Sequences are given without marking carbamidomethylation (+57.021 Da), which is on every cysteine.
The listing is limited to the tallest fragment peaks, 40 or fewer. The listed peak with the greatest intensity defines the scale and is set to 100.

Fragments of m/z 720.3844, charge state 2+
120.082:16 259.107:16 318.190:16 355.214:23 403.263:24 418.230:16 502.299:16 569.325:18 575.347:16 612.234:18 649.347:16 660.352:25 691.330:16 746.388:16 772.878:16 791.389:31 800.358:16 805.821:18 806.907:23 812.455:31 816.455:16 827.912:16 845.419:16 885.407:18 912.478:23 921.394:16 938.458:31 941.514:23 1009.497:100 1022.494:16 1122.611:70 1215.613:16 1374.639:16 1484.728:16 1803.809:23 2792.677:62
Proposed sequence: FAVLAFMIEVGDK (prob. 90%)
Formula: C68H106N14O18S | Observed mass: 1438.754 Da
Matched peaks: {"immonium F": 120.082, "y_4": 418.230, "b_5": 502.299, "y_6": 660.352, "y_7": 791.389, "y_8": 938.458, "y_9": 1009.497}

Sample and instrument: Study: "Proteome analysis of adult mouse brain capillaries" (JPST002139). Origin (species): Mus musculus. Cleaved with trypsin. The measurements were made on TripleTOF 5600.